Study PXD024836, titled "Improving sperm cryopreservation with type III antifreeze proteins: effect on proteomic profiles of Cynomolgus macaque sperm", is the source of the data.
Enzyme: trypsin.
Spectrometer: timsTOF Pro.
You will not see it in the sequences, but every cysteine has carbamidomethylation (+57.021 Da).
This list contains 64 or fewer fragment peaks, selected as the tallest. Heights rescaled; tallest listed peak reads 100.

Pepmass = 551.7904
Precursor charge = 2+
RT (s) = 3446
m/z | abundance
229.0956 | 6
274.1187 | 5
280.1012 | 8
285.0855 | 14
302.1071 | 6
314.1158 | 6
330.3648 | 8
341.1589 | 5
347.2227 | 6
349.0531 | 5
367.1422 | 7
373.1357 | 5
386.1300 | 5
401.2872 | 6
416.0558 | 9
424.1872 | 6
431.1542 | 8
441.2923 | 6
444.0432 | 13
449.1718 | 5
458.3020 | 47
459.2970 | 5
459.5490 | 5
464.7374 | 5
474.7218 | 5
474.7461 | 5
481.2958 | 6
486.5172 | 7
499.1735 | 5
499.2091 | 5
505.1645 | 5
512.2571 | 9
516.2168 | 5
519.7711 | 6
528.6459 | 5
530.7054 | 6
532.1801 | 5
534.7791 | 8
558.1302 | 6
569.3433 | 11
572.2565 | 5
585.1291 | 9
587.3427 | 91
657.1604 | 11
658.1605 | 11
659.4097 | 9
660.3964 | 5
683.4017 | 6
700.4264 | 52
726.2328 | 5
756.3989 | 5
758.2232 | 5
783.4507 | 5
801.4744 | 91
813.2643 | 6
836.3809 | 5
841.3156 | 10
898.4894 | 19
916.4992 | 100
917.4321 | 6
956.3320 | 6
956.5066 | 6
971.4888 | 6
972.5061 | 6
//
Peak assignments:
  401.2872 y3
  458.3020 y4
  587.3427 y5
  700.4264 y6
  801.4744 y7
  916.4992 y8
  302.1071 b2
  683.4017 y6-NH3
  898.4894 y8-H2O
  274.1187 a2
Candidate peptides:
1. WDTIEGLIR - firm, 99%
Formula: C50H79N13O15
Calculated mass: 1101.5819 Da
Error: -14.1 ppm
Matched intensity: 54%
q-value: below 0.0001
Observed mass: 1101.566 Da
Specificity: one end was not made by the enzyme
Order not fixed by the main ion series: L7-R9